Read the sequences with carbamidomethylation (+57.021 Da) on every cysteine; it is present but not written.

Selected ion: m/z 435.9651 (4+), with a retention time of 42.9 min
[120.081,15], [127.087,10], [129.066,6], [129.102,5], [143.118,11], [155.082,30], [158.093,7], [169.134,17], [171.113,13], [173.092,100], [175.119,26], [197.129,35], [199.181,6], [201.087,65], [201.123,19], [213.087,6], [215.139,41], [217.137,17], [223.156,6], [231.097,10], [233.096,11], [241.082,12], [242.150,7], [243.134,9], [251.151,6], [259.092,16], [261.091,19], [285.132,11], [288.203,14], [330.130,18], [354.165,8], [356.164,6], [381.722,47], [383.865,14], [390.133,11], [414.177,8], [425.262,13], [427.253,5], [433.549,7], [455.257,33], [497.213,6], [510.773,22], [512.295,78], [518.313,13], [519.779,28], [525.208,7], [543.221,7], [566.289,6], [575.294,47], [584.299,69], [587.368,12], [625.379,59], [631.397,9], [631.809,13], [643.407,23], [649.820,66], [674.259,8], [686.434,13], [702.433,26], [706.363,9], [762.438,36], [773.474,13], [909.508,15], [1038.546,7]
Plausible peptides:
#1 AEELMEEFHISHLR | confident, 99%
Modifications: none; Elemental formula: C76H117N21O24S; Cleavages seen: 12 of 13
Marked peaks: F immonium at 120.081 | y1-NH3 at 158.093 | a2 at 173.092 | y1 at 175.119 | b2 at 201.087 | int(IS) at 201.123 | int(EL-CO) at 215.139 | int(HI-CO) at 223.156 | int(EE-CO) at 231.097 | int(ME-CO) at 233.096 | int(EE-H2O) at 241.082 | int(EL) at 243.134 | int(HI) at 251.151 | int(EE) at 259.092 | int(ME) at 261.091 | int(FH) at 285.132 | y2 at 288.203 | b3 at 330.130 | y6++ at 381.722 | int(MEE) at 390.133 | int(EFH) at 414.177 | y3 at 425.262 | y10+++ at 433.549 | y7++ at 455.257 | y8-H2O++ at 510.773 | y4 at 512.295 | y8++ at 519.779 | int(EEFH) at 543.221 | y9-H2O++ at 575.294 | y9++ at 584.299 | y5 at 625.379 | y10++ at 649.820 | y11++ at 706.363 | y6 at 762.438 | y7 at 909.508 | y8 at 1038.546

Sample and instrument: The biological source of the sample is Photorhabdus laumondii. The digestion used trypsin. Source instrument: Q Exactive.